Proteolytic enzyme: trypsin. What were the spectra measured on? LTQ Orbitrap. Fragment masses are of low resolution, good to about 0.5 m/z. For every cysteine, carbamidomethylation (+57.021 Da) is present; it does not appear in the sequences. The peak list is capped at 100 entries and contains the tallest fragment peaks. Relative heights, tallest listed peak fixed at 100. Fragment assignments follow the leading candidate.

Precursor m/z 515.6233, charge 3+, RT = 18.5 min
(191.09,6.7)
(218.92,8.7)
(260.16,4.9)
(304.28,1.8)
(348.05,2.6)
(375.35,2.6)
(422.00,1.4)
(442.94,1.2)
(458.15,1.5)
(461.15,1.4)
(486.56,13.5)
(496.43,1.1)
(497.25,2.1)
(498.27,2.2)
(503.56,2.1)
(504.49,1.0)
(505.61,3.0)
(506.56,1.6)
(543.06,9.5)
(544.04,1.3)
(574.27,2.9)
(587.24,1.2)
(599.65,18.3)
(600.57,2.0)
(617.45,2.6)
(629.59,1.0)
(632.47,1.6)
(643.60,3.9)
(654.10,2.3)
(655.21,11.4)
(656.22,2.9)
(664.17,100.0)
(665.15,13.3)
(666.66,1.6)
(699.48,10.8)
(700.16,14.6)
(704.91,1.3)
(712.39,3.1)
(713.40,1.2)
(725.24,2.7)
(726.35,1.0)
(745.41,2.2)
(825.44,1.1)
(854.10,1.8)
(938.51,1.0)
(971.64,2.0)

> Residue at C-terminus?
Lysine (K)

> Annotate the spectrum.
191.09 -> a(2), 260.16 -> y(2), 348.05 -> b(3), 486.56 -> y(8)^2, 543.06 -> y(9)^2, 574.27 -> b(5), 599.65 -> y(10)^2, 617.45 -> y(5), 655.21 -> y(11)-H2O^2 or y(11)-NH3^2, 664.17 -> y(11)^2, 699.48 -> y(12)^2, 700.16 -> b(12)^2, 745.41 -> y(6)

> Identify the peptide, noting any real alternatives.
- FAELLPEKIDEIK (prob. 99%)

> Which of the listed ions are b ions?
b3, b5 and b12.

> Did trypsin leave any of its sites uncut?
Cleavage did not occur after K8; the total is 1.

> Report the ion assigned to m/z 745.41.
The peak at m/z 745.41 comes from y(6), that is, the last 6 residues (KIDEIK), charge 1+.

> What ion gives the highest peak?
The peak at m/z 664.17 is y(11)^2: the last 11 residues (ELLPEKIDEIK), charge 2+.